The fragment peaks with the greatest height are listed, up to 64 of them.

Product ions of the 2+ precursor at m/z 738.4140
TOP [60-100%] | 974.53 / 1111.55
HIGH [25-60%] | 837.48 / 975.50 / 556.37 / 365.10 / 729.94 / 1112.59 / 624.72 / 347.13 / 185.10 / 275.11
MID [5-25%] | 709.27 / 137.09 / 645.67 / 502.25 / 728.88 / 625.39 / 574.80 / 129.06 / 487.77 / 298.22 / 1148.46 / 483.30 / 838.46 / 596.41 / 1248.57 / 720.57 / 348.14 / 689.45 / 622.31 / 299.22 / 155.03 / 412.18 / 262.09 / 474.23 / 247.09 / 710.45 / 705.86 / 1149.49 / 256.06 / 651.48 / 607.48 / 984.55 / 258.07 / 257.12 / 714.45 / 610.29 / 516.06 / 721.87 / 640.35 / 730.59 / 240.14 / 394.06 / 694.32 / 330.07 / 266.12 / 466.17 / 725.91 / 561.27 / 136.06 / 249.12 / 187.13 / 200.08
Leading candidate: NIHHHQILAINR[+10.0083]
Certainty: almost certain, 99%
Modifications: a heavy SILAC label on R12; Organism: Homo sapiens; Order taken from the database: N1-I2, I10-N11
Fragment ions: y8 at 974.53 | y9 at 1111.55 | y7 at 837.48 | y8 iso1 at 975.50 | y9^2 at 556.37 | b3 at 365.10 | y9 iso1 at 1112.59 | b3-18 at 347.13 | y1 at 185.10 | y6 at 709.27 | b4 at 502.25 | y8^2 at 487.77 | y4 at 483.30 | y7 iso1 at 838.46 | y5 at 596.41 | y10 at 1248.57 | b5-17 at 622.31 | y3 at 412.18 | a4 at 474.23 | y6 iso1 at 710.45 | a2 at 200.08

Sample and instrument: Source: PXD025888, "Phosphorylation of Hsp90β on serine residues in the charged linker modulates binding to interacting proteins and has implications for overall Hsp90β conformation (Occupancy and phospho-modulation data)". The specimen is from Homo sapiens. These spectra were measured on Orbitrap Fusion. Fragment masses are of low resolution, good to about 0.5 m/z.